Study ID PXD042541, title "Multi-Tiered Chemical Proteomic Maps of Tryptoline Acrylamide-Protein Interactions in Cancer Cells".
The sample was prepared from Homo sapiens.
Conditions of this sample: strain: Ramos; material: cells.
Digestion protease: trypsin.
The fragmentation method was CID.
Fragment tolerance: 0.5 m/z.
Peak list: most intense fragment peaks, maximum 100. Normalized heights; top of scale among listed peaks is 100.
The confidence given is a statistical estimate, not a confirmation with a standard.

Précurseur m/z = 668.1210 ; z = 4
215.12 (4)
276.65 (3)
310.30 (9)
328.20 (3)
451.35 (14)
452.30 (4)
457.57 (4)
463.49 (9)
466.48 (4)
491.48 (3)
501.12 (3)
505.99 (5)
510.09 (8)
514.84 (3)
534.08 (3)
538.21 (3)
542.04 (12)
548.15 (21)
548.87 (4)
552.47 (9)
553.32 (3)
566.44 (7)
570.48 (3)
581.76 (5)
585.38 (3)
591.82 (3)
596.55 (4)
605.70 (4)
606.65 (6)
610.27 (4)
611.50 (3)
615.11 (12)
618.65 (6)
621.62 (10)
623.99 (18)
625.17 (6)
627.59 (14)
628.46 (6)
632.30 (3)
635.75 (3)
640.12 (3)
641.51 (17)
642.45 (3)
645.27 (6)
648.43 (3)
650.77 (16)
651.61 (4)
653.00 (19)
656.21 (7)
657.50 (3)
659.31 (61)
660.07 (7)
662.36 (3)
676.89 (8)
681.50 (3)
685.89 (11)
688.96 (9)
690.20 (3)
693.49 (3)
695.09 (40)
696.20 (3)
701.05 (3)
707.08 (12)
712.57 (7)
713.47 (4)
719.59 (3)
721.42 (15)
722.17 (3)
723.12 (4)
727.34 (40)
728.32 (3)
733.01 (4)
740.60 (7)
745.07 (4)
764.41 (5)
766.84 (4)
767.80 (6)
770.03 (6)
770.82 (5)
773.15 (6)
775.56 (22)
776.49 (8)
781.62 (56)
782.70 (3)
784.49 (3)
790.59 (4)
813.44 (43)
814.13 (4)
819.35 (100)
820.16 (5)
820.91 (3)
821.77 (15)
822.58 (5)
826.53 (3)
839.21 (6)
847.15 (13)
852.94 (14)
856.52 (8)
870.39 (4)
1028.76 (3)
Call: LTLYDIAHTPGVAADLSHIETK(+304.21)
Certainty: 99%
Modifications: a TMTpro tag on K22
Formula: C114[13C]7H194N28[15N]2O37
Calculated mass: 2668.4397 Da
Share of listed intensity explained: 50%
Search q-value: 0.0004
Protein: Malate dehydrogenase, mitochondrial (MDH2, P40926)
Taxon: Homo sapiens
Precursor neutral mass: 2668.455 Da
Annotated peaks: 215.12 is b2; 310.30 is b3-18; 328.20 is b3; 451.35 is y1; 452.30 is y1 M+1; 548.15 is y13(3+); 552.47 is y2; 553.32 is y2 M+1; 623.99 is y8(2+); 627.59 is y15(3+); 641.51 is b12(2+); 659.31 is y9(2+); 676.89 is b13(2+); 681.50 is y3; 688.96 is y17(3+); 695.09 is y10(2+); 707.08 is b20(3+); 727.34 is y18(3+); 781.62 is y19(3+); 819.35 is y20(3+); 821.77 is y13(2+); 852.94 is y21(3+)